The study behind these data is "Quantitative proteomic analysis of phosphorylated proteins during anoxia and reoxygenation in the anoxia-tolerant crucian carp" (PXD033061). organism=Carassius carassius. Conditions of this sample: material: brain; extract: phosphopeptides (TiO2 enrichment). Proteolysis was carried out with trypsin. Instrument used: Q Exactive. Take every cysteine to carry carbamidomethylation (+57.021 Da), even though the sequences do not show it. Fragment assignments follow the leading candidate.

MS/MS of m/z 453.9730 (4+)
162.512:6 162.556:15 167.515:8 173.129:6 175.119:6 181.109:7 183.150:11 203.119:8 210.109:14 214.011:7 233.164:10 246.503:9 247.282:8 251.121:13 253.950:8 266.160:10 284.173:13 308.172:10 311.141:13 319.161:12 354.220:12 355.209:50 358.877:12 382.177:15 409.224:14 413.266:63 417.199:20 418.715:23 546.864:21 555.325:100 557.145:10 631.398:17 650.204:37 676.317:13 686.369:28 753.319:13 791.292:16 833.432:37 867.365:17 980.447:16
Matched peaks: y2 (284.173), y3 (355.209), y5 (555.325), y6 (686.369), y7 (833.432), b8 (867.365), b9 (980.447), y2-H2O (266.160), internal VAH (308.172), internal TVAH (409.224)
Top candidate: NNSDHVEAIFMTVAHK
Estimated probability: 90%
Elemental formula: C78H121N23O25S
Precursor mass error: +0.2 ppm
Bond coverage: 6 of 15
Neutral mass: 1811.863 Da
Stretches of unproven order: N1-A8, T12-V13, H15-K16